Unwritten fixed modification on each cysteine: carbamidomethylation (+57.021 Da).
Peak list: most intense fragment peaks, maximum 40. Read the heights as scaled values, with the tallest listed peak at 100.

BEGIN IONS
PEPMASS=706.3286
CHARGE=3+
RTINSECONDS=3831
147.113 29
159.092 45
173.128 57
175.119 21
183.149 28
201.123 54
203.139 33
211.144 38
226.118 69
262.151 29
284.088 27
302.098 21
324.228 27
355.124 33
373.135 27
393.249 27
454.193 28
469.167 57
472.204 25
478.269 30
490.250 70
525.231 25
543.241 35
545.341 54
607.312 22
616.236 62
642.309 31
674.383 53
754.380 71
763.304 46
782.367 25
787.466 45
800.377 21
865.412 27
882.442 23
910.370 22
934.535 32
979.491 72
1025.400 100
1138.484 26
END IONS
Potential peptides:
1) DSEHFFFDLPQFESMLK - 0.99
Modified residues: none
Elemental formula: C99H137N21O29S
Calculated monoisotopic mass: 2115.9612 Da
Explained intensity: 50%
Bond coverage: 11 of 16
Source protein: Methionine--tRNA ligase (metG, B6EIY5)
Residues the ladder does not order: D1-H4, S14-L16
Annotated peaks: y1+ (147.113), y4+ (478.269), y5+ (607.312), y6+ (754.380), y7+ (882.442), y8+ (979.491), y8++ (490.250), b4+ (469.167), b5+ (616.236), b6+ (763.304), b7+ (910.370), b8+ (1025.400), b9+ (1138.484), y7-NH3+ (865.412), internal LP-CO (183.149), internal LP (211.144), internal PQ (226.118)
Probably co-isolated: EGDAVAVGTPLLSLA, 2+, precursor 706.89. Ions: y2+ (203.139), b3+ (302.098), b4+ (373.135), b5+ (472.204), b6+ (543.241), b7+ (642.309), b9+ (800.377)

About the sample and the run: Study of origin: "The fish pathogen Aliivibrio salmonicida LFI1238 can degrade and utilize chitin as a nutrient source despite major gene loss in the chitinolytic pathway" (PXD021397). The biological material was derived from Aliivibrio salmonicida LFI1238. Recorded for this sample: strain: LFI1238; medium: minimal medium with 1% beta-chitin as sole carbon source; time: mid-exponential phase. The digest was prepared with trypsin. Fragmentation by HCD; spectra measured on Q Exactive.